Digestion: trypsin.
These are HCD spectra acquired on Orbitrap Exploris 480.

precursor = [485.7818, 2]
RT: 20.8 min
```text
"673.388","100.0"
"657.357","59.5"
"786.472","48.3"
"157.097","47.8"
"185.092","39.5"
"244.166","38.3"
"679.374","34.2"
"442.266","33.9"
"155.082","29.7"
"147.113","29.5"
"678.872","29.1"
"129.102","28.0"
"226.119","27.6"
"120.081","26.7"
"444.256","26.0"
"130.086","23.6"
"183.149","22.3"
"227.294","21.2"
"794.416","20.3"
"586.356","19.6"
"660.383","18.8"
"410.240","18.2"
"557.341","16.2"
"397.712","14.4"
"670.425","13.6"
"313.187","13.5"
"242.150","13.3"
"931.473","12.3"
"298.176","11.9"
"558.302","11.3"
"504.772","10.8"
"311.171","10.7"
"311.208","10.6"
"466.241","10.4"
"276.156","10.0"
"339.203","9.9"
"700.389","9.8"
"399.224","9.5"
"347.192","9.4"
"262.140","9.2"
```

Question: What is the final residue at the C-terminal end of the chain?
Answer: K, that is, lysine.

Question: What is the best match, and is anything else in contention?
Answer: SPISTIQPK
Posterior probability: 0.99

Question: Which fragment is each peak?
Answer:
129.102 → y1-18
130.086 → y1-17
147.113 → y1
157.097 → a2
185.092 → b2
226.119 → internal QP
242.150 → internal IQ
244.166 → y2
298.176 → b3
339.203 → internal IQP
399.224 → internal PIST
442.266 → y8^2
586.356 → y5
673.388 → y6
786.472 → y7

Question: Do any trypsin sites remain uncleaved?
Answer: No missed sites.

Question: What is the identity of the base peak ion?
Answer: The ion y6 gives the peak at m/z 673.388; it corresponds to the last 6 residues (STIQPK), charge 1+.